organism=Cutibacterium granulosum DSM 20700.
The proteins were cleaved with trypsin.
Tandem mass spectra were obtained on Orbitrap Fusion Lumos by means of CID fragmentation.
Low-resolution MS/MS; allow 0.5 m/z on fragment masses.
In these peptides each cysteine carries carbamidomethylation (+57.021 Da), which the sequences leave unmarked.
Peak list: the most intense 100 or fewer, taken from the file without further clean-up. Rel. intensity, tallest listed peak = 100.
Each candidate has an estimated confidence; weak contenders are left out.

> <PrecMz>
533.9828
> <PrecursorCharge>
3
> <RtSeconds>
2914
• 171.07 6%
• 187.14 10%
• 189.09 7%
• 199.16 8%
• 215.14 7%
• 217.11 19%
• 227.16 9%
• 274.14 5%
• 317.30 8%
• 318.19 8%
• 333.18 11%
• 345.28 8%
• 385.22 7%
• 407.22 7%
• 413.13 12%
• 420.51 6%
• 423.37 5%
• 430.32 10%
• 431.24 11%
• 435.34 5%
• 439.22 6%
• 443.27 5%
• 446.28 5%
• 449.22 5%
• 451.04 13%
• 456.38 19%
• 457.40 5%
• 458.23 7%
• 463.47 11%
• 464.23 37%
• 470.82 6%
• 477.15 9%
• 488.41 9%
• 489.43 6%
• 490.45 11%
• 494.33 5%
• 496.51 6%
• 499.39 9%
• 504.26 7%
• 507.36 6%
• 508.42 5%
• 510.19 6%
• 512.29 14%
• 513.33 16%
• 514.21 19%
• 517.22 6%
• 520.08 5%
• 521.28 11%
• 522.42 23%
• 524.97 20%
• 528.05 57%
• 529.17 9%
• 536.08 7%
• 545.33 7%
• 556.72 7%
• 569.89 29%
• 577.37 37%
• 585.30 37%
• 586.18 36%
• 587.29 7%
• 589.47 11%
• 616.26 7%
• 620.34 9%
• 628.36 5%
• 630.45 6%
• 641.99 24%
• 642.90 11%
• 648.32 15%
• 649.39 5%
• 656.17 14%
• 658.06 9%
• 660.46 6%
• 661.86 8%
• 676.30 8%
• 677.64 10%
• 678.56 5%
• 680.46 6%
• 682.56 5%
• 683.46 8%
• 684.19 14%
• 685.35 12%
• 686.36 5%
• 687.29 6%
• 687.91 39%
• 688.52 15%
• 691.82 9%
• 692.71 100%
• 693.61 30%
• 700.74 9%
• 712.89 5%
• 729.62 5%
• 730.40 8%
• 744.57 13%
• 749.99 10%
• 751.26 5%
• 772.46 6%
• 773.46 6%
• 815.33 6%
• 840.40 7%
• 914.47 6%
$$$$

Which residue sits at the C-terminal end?
Lysine, symbol K.

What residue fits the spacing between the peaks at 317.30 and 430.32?
gap=113.02; residue=leucine or isoleucine (L/I); residue mass=113.08

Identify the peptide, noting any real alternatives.
TDTLVGLKENVILGK (confidence 99%)

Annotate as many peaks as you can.
187.14 [y2-NH3], 189.09 [a2], 199.16 [b2-H2O], 217.11 [b2], 317.30 [y3], 318.19 [b3], 413.13 [b4-H2O or y4-NH3], 430.32 [y4], 431.24 [b4], 451.04 [y8++], 507.36 [y9++], 512.29 [b5-H2O or y5-NH3], 528.05 [precursor-H2O+++], 585.30 [y11++], 641.99 [y12++], 692.71 [y13++], 749.99 [y14++], 772.46 [y7]

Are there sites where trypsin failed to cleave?
The sequence shows 1: after K8.

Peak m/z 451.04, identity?
Peak at m/z 451.04, assigned y8++: the last 8 residues (KENVILGK), charge 2+.

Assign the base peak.
m/z 692.71 is due to y13++, that is, the last 13 residues (TLVGLKENVILGK), charge 2+.

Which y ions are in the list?
y3, y4, y7, y8, y9, y11, y12, y13 and y14.